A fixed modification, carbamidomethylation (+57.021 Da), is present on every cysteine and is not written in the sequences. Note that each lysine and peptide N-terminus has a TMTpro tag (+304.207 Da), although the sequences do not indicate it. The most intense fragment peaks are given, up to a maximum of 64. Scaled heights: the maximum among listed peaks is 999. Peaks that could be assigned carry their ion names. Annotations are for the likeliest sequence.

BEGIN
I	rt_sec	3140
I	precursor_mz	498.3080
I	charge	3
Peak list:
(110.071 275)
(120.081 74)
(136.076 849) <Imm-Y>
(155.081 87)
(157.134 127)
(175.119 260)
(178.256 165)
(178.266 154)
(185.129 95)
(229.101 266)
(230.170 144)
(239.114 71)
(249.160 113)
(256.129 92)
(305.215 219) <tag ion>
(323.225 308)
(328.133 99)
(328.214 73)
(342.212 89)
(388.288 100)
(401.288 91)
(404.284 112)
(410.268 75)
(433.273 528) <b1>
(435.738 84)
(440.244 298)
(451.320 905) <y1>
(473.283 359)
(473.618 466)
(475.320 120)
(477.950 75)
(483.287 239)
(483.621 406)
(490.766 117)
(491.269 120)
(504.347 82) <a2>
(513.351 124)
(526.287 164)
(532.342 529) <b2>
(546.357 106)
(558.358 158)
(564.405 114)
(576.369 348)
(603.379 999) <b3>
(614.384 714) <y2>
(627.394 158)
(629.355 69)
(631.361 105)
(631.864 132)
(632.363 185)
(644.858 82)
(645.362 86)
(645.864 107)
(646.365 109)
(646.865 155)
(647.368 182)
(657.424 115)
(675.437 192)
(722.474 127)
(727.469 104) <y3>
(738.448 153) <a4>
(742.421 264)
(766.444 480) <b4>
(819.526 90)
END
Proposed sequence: QVAYIYK
Assignment confidence: near certain, 99%
Molecular formula: C59[13C]14H115N11[15N]4O17 | Theoretical neutral mass: 1491.8946 Da | Mass error: +5.0 ppm | Intensity explained: 40% | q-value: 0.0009 | Protein: Adenylyl cyclase-associated protein 1 (Cap1, P40124) | Residues: 348-354 | Neutral mass: 1491.902 Da
Likely co-fragmented peptide: VATVPGTLK, charge 3, m/z 498.66; its peaks: 475.320 b2; 564.405 y2; 576.369 b3; 675.437 b4; 722.474 y4; 819.526 y5

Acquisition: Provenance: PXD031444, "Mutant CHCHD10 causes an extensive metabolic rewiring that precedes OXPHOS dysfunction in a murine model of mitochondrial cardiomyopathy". The material is from Mus musculus. Recorded for this sample: material: heart. Cleaved with trypsin. Spectra were recorded on Orbitrap Fusion Lumos using HCD fragmentation.